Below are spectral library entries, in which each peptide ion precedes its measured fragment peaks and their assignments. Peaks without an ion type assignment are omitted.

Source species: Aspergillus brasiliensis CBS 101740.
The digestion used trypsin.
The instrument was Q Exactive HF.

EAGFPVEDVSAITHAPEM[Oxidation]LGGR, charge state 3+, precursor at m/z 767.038
```text
pk 169.133 59 [PV-CO internal]
pk 173.092 43 [a2]
pk 175.118 9 [y1]
pk 183.076 64 [b2-H2O]
pk 197.128 31 [PV internal]
pk 201.087 32 [b2]
pk 240.098 18 [b3-H2O]
pk 258.108 56 [b3]
pk 289.162 8 [y3]
pk 326.171 21 [PVE internal]
pk 344.143 10 [VED internal]
pk 387.168 8 [b4-H2O]
pk 441.197 61 [PVED internal]
pk 540.265 20 [PVEDV internal]
pk 678.338 10 [y13++]
pk 678.838 16 [y13++ M+1]
pk 711.376 48 [y7-CH4SO]
pk 727.869 9 [y14++]
pk 775.376 81 [y7]
pk 782.414 32 [y8-CH4SO]
pk 785.389 19 [y15++]
pk 817.912 18 [y16-CH4SO++]
pk 818.409 25 [y16-CH4SO++ M+1]
pk 840.899 15 [y16-H2O++]
pk 846.411 46 [y8]
pk 849.907 40 [y16++]
pk 867.443 18 [y17-CH4SO++]
pk 899.435 29 [y17++]
pk 915.970 57 [y18-CH4SO++]
pk 919.466 21 [y9-CH4SO]
pk 939.457 9 [y18-NH3++]
pk 947.971 100 [y18++]
pk 983.472 31 [y9]
pk 1084.506 50 [y10]
pk 1133.602 16 [y11-CH4SO]
pk 1197.595 13 [y11]
pk 1291.673 30 [y13-CH4SO]
pk 1355.668 19 [y13]
```
Certainty: 99%